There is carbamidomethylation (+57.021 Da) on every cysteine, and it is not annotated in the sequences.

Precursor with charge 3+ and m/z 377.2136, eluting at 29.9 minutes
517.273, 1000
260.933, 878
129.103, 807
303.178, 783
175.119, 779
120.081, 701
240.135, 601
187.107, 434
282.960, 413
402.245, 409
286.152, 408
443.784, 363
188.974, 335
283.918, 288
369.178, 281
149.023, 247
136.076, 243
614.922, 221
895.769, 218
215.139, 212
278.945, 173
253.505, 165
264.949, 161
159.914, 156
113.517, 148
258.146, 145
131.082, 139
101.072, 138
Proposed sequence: EKELLDVQR (0.99)
Modifications: none
Bond coverage: 5 of 8
Neutral mass: 1128.619 Da
Marked peaks: {"101.072": "immonium Q", "175.119": "y(1)", "240.135": "b(2)-H2O", "258.146": "b(2)", "286.152": "y(2)-NH3", "303.178": "y(2)", "369.178": "b(3)-H2O", "402.245": "y(3)", "517.273": "y(4)"}

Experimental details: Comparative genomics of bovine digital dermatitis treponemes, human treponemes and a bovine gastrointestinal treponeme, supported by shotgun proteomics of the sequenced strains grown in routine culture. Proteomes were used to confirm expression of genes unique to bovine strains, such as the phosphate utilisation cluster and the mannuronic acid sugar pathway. Conditions of this sample: material: cell pellet. The protein sample was treated with trypsin for digestion. Acquisition was done on Q Exactive.